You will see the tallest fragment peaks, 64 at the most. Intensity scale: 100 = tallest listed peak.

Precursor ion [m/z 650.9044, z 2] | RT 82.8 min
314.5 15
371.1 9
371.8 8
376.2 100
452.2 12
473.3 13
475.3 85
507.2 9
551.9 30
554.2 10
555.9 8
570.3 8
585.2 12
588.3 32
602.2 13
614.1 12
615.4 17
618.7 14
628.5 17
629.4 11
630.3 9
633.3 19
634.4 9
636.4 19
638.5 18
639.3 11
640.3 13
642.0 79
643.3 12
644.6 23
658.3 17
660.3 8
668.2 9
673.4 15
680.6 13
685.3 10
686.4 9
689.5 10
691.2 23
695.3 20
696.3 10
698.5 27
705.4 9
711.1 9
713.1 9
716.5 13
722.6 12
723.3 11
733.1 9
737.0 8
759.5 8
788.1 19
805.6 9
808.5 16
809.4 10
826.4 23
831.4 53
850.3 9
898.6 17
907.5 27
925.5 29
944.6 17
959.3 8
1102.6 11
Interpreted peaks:
mz,ion
376.2,y1 +K[TMT6plex]
475.3,y2 +V
588.3,y3 +L
716.5,y4 +Q
831.4,y5 +D
944.6,y6 +I
1102.6,y8 +GT
551.9,y8²⁺
585.2,b6
826.4,b8 +QL
925.5,b9 +V
698.5,y4-H2O
452.2,b5-H2O
808.5,b8-H2O
907.5,b9-H2O
642.0,p-H2O²⁺
809.4,b8-H2O M+1
Leading candidate: VVGTIDQLVK[TMT6plex] (99%)
Modified residues: a TMT 6/10/11-plex tag on K10
Error: -1.7 ppm
Bond coverage: 7 of 9
From protein: SURP and G-patch domain-containing protein 2 (SUGP2, Q8IX01)
Measured neutral mass: 1299.794 Da
Order taken from the database: G3-T4

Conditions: The sample derives from Homo sapiens. The proteins underwent trypsin digestion. MS instrument: Orbitrap Fusion | fragmentation: CID. Fragment tolerance: 0.5 m/z.